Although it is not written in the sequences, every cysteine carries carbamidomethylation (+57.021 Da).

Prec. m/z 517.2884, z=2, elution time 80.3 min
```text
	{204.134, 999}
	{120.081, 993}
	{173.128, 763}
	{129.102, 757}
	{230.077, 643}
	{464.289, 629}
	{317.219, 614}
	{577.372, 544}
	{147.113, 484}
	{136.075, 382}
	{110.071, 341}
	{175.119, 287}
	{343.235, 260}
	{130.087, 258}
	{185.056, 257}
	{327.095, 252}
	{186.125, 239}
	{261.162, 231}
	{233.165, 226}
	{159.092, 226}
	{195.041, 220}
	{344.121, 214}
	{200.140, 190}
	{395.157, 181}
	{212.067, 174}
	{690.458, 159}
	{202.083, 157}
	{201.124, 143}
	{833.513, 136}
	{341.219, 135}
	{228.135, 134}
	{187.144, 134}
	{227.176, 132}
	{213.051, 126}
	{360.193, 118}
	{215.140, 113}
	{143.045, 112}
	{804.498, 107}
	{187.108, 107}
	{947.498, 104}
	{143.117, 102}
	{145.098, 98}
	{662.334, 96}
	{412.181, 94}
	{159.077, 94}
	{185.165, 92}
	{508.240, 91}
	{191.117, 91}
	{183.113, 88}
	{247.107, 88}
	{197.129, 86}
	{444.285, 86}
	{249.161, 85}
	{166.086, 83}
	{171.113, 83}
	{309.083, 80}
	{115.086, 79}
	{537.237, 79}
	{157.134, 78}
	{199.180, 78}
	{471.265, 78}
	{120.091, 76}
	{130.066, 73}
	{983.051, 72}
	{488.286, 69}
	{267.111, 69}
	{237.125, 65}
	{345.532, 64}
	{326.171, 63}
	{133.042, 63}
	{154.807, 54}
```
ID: DNNILFLGK
Est. probability: 99%
Molecular formula: C47H76N12O14
Calculated monoisotopic mass: 1032.5604 Da
Precursor mass error: +1.8 ppm
Share of listed intensity explained: 60%
From protein: Plasma serine protease inhibitor (SERPINA5, P05154)
Precursor neutral mass: 1032.562 Da
Order not shown by the fragments: D1-N2
Labelled peaks: 120.081 (immonium F), 129.102 (y_1-H2O), 130.087 (y_1-NH3), 143.117 (int. LG-CO), 147.113 (y_1), 171.113 (int. LG), 186.125 (y_2-H2O), 187.108 (y_2-NH3), 199.180 (int. IL-CO), 200.140 (int. NI-CO), 202.083 (a_2), 204.134 (y_2), 212.067 (b_2-H2O), 213.051 (b_2-NH3), 227.176 (int. IL), 228.135 (int. NI), 230.077 (b_2), 233.165 (int. LF-CO), 261.162 (int. LF), 317.219 (y_3), 327.095 (b_3-NH3), 341.219 (int. NIL), 344.121 (b_3), 464.289 (y_4), 488.286 (int. NILF), 577.372 (y_5), 690.458 (y_6), 804.498 (y_7)

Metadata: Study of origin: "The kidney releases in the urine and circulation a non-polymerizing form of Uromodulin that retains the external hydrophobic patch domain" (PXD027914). The material is from Homo sapiens. Recorded for this sample: material: urine; method: Orbitrap Exploris 480, FAIMS 3 compensation voltages, 180 min gradient. Digestion of the proteins employed trypsin. The technique used to fragment the peptides was HCD.